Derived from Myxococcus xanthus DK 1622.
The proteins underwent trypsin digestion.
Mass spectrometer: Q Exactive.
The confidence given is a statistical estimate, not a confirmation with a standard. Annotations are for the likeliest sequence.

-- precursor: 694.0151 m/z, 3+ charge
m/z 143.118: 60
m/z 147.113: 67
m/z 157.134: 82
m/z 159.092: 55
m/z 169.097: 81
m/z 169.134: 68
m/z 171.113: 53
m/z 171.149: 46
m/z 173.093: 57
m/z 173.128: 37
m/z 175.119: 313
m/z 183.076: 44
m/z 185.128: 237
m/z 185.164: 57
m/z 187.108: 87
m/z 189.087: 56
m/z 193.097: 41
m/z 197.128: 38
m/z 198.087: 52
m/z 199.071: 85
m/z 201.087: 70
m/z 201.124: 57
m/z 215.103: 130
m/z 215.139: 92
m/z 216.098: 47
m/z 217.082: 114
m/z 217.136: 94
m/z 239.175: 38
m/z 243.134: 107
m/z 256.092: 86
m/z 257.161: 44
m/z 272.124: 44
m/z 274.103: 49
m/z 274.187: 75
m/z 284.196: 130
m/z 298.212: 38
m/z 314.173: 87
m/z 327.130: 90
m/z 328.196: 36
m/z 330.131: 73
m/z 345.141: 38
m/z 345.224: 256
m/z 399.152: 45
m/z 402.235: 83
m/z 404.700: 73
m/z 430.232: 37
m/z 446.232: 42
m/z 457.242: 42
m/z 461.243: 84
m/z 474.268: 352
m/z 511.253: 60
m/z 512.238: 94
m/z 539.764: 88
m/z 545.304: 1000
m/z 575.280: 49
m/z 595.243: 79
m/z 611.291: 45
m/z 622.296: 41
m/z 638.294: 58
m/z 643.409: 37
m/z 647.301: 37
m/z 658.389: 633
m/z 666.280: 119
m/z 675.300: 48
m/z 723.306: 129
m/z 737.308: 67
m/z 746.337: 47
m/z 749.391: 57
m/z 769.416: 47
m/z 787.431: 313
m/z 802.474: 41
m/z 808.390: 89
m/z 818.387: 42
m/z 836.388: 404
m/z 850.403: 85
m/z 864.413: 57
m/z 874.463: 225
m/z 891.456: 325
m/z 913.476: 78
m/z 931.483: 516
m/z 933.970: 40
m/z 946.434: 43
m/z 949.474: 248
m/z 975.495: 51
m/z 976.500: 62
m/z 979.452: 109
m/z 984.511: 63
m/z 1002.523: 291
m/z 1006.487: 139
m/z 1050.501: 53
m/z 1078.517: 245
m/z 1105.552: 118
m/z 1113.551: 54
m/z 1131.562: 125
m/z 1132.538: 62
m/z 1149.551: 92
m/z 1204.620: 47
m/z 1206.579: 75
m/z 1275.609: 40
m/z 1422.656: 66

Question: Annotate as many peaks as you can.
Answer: y1+ at 175.119 | y2+ at 274.187 | y3+ at 345.224 | y4+ at 474.268 | y5+ at 545.304 | y6+ at 658.389 | y7+ at 787.431 | y8+ at 874.463 | y9+ at 931.483 | y10+ at 1002.523 | y11+ at 1131.562 | b2+ at 215.103 | b3+ at 330.131 | b6+ at 595.243 | b7+ at 666.280 | b8+ at 723.306 | b9+ at 836.388 | b10+ at 949.474 | b11+ at 1078.517 | b11++ at 539.764 | b12+ at 1149.551 | b12++ at 575.280 | b13+ at 1206.579 | b14++ at 647.301 | b15+ at 1422.656 | y2-NH3+ at 257.161 | y3-NH3+ at 328.196 | y4-NH3+ at 457.242 | y7-H2O+ at 769.416 | y9-H2O+ at 913.476 | y10-H2O+ at 984.511 | y11-H2O+ at 1113.551 | b9-H2O+ at 818.387 | b14-H2O+ at 1275.609 | a2+ at 187.108 | a9+ at 808.390 | GL-CO internal at 143.118 | GL internal at 171.113 | EA-CO internal at 173.093 | EA-H2O internal at 183.076 | SE-CO internal at 189.087 | AGS-H2O internal at 198.087 | SE-H2O internal at 199.071 | EA internal at 201.087 | LE-CO internal at 215.139 | AGS internal at 216.098 | SE internal at 217.082 | LE internal at 243.134 | GSE-H2O internal at 256.092 | AEA internal at 272.124 | GSE internal at 274.103 | LEA internal at 314.173 | EAGS internal at 345.141

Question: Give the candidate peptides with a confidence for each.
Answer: VDDAGHAGLLEAGSEIAEAVR (very high)
Probable co-eluting peptide: LAVVDPETFELR (2+), giving b2+ at 185.128 | b3+ at 284.196 | y7+ at 891.456 | y8+ at 1006.487 | y9+ at 1105.552 | y10+ at 1204.620